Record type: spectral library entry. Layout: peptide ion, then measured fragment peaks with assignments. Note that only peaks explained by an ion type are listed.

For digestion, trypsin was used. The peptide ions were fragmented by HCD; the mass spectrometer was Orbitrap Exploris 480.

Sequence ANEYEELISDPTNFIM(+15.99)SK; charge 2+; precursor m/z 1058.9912
136.076 (rel. int. 13) (imm(Y))
169.061 (rel. int. 8) (b2-NH3)
186.087 (rel. int. 30) (b2)
234.145 (rel. int. 12) (y2)
244.093 (rel. int. 13) (internal NE)
259.093 (rel. int. 11) (internal EE)
293.113 (rel. int. 18) (internal EY)
298.103 (rel. int. 12) (b3-NH3)
315.130 (rel. int. 52) (b3)
372.176 (rel. int. 10) (internal EEL)
381.180 (rel. int. 38) (y3)
404.145 (rel. int. 9) (internal EYE-H2O)
407.156 (rel. int. 13) (internal NEY)
422.156 (rel. int. 22) (internal EYE)
430.265 (rel. int. 8) (y4-CH4SO)
460.218 (rel. int. 12) (internal PTNF)
461.167 (rel. int. 12) (b4-NH3)
478.193 (rel. int. 12) (b4)
494.264 (rel. int. 20) (y4)
535.239 (rel. int. 10) (internal YEEL)
607.235 (rel. int. 13) (b5)
641.333 (rel. int. 17) (y5)
719.251 (rel. int. 13) (b6-NH3)
736.276 (rel. int. 22) (b6)
755.374 (rel. int. 13) (y6)
832.335 (rel. int. 19) (b7-NH3)
849.361 (rel. int. 22) (b7)
889.476 (rel. int. 57) (y8-CH4SO)
953.475 (rel. int. 100) (y8)
1004.504 (rel. int. 12) (y9-CH4SO)
1068.501 (rel. int. 21) (y9)
1091.536 (rel. int. 43) (y10-CH4SO)
1155.534 (rel. int. 74) (y10)
1204.620 (rel. int. 21) (y11-CH4SO)
1268.618 (rel. int. 36) (y11)
1381.703 (rel. int. 14) (y12)
P(correct): 99%

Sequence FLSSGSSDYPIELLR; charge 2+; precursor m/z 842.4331
120.081 (rel. int. 83) (imm(F))
136.076 (rel. int. 5) (imm(Y))
147.076 (rel. int. 4) (internal SS-CO)
157.061 (rel. int. 4) (internal SS-H2O)
175.071 (rel. int. 6) (internal SS)
175.119 (rel. int. 17) (y1)
201.123 (rel. int. 5) (internal LS)
214.082 (rel. int. 9) (internal SSG-H2O)
232.093 (rel. int. 5) (internal SSG)
233.165 (rel. int. 100) (a2)
261.160 (rel. int. 46) (b2)
288.203 (rel. int. 9) (y2)
319.124 (rel. int. 4) (internal SSGS)
330.181 (rel. int. 9) (b3-H2O)
340.187 (rel. int. 3) (internal PIE)
348.192 (rel. int. 10) (b3)
401.287 (rel. int. 14) (y3)
417.214 (rel. int. 3) (b4-H2O)
453.272 (rel. int. 3) (internal PIEL)
530.329 (rel. int. 11) (y4)
643.414 (rel. int. 6) (y5)
723.437 (rel. int. 4) (y6-NH3)
740.466 (rel. int. 96) (y6)
903.529 (rel. int. 71) (y7)
1018.555 (rel. int. 27) (y8)
1105.587 (rel. int. 40) (y9)
1192.620 (rel. int. 30) (y10)
1231.641 (rel. int. 3) (y11-H2O)
1249.641 (rel. int. 44) (y11)
1318.659 (rel. int. 3) (y12-H2O)
1336.674 (rel. int. 36) (y12)
1405.694 (rel. int. 8) (y13-H2O)
1423.705 (rel. int. 77) (y13)
P(correct): 99%

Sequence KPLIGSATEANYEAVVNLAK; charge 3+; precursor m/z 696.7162
129.102 (rel. int. 26) (y1-H2O)
136.076 (rel. int. 100) (imm(Y))
147.113 (rel. int. 10) (y1)
186.087 (rel. int. 10) (internal AN)
211.144 (rel. int. 7) (internal PL)
214.119 (rel. int. 8) (internal VN)
218.150 (rel. int. 15) (y2)
231.098 (rel. int. 7) (internal TE)
265.119 (rel. int. 9) (internal YE-CO)
293.114 (rel. int. 12) (internal YE)
313.187 (rel. int. 7) (internal VVN)
327.203 (rel. int. 8) (internal VNL)
331.234 (rel. int. 12) (y3)
339.239 (rel. int. 8) (b3)
384.224 (rel. int. 7) (internal AVVN)
398.239 (rel. int. 8) (internal VNLA)
440.251 (rel. int. 8) (b9-H2O^2+)
445.277 (rel. int. 32) (y4)
452.323 (rel. int. 17) (b4)
544.345 (rel. int. 49) (y5)
596.377 (rel. int. 7) (b6)
623.326 (rel. int. 7) (b12^2+)
643.413 (rel. int. 40) (y6)
667.413 (rel. int. 22) (b7)
714.450 (rel. int. 87) (y7)
750.450 (rel. int. 14) (b8-H2O)
768.461 (rel. int. 22) (b8)
825.483 (rel. int. 9) (y8-H2O)
843.493 (rel. int. 59) (y8)
879.493 (rel. int. 7) (b9-H2O)
897.503 (rel. int. 42) (b9)
968.540 (rel. int. 32) (b10)
1006.556 (rel. int. 19) (y9)
1064.574 (rel. int. 6) (b11-H2O)
1065.562 (rel. int. 9) (b11-NH3)
1082.584 (rel. int. 49) (b11)
1120.600 (rel. int. 9) (y10)
P(correct): 99%

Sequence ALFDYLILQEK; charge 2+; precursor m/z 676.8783
120.081 (rel. int. 73) (imm(F))
129.102 (rel. int. 8) (y1-H2O)
136.076 (rel. int. 22) (imm(Y))
147.113 (rel. int. 6) (y1)
157.133 (rel. int. 100) (a2)
185.128 (rel. int. 43) (b2)
227.176 (rel. int. 5) (internal LI)
235.108 (rel. int. 9) (internal FD-CO)
242.150 (rel. int. 7) (internal LQ)
249.160 (rel. int. 6) (internal YL-CO)
258.109 (rel. int. 4) (internal QE)
258.145 (rel. int. 9) (y2-H2O)
263.103 (rel. int. 18) (internal FD)
276.156 (rel. int. 15) (y2)
277.155 (rel. int. 10) (internal YL)
279.098 (rel. int. 6) (internal DY)
355.233 (rel. int. 5) (internal ILQ)
371.192 (rel. int. 5) (internal LQE)
376.187 (rel. int. 6) (internal LFD)
386.203 (rel. int. 14) (y3-H2O)
387.186 (rel. int. 18) (y3-NH3)
390.238 (rel. int. 8) (internal YLI)
392.181 (rel. int. 15) (internal DYL)
404.214 (rel. int. 22) (y3)
426.166 (rel. int. 22) (internal FDY)
447.224 (rel. int. 7) (b4)
505.266 (rel. int. 10) (internal DYLI)
517.298 (rel. int. 55) (y4)
539.249 (rel. int. 13) (internal LFDY)
610.287 (rel. int. 4) (b5)
630.382 (rel. int. 44) (y5)
743.466 (rel. int. 30) (y6)
906.529 (rel. int. 30) (y7)
1021.555 (rel. int. 28) (y8)
1168.625 (rel. int. 27) (y9)
P(correct): 99%

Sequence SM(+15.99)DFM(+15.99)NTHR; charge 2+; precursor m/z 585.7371
110.071 (rel. int. 45) (imm(H))
120.081 (rel. int. 27) (imm(F))
171.076 (rel. int. 38) (b2-CH4SO)
175.119 (rel. int. 50) (y1)
235.075 (rel. int. 28) (b2)
286.104 (rel. int. 24) (b3-CH4SO)
312.178 (rel. int. 27) (y2)
350.102 (rel. int. 30) (b3)
411.190 (rel. int. 16) (y6^2+)
413.226 (rel. int. 18) (y3)
527.268 (rel. int. 37) (y4)
553.737 (rel. int. 38) (precursor-CH4SO^2+)
610.304 (rel. int. 42) (y5-CH4SO)
674.305 (rel. int. 21) (y5)
757.374 (rel. int. 40) (y6-CH4SO)
821.373 (rel. int. 26) (y6)
872.401 (rel. int. 100) (y7-CH4SO)
936.399 (rel. int. 46) (y7)
P(correct): 99%